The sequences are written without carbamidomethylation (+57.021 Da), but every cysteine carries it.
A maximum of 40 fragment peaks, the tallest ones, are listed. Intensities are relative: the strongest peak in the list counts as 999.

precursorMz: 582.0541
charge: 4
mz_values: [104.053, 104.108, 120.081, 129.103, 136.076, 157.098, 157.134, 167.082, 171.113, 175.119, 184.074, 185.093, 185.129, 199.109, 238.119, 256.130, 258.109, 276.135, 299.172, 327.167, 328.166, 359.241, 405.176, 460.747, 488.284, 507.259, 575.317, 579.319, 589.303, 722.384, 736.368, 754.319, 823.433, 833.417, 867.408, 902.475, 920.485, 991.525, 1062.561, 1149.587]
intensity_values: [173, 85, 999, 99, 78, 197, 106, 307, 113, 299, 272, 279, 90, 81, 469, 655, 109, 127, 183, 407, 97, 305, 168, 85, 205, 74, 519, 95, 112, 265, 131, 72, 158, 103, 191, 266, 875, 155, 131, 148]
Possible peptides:
1. LAFQEFMIVPSAAPTFSEALR	near certain
Calculated monoisotopic mass: 2324.1875 Da
Precursor error: -0.1 ppm
Bond coverage: 14 of 20
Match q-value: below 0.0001
Residues whose order the peaks leave open: L1-A2, F3-E5, I8-P10, A19-L20
Ion assignments: {"104.053": "immonium M", "120.081": "immonium F", "157.098": "int. PS-CO", "157.134": "a2", "167.082": "int. PS-H2O", "171.113": "int. PT-CO", "175.119": "y1", "185.093": "int. PS", "185.129": "b2", "199.109": "int. PT", "238.119": "int. PSA-H2O", "256.130": "int. PSA", "258.109": "int. QE", "276.135": "int. FQ", "327.167": "int. PSAA", "359.241": "y3", "405.176": "int. FQE", "460.747": "y8²⁺", "488.284": "y4", "575.317": "y5", "589.303": "b5", "722.384": "y6", "736.368": "b6", "823.433": "y7", "867.408": "b7", "902.475": "y8-H2O", "920.485": "y8", "991.525": "y9", "1062.561": "y10", "1149.587": "y11"}

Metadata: The sample analysed here came from Neurospora crassa. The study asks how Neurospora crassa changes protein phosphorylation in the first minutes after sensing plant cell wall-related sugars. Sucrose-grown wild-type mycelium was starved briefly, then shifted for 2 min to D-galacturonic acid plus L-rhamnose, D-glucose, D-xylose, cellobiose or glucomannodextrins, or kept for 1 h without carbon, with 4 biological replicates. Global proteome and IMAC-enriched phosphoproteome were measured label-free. The sample: strain: FGSC 2489; genotype: wild type; medium: Vogel's salts, pre-grown on 2% sucrose; treatment: D-galacturonic acid + L-rhamnose; dose: 1 mM each; time: 2 minute. Digestion: trypsin. Tandem mass spectra were obtained on Q Exactive.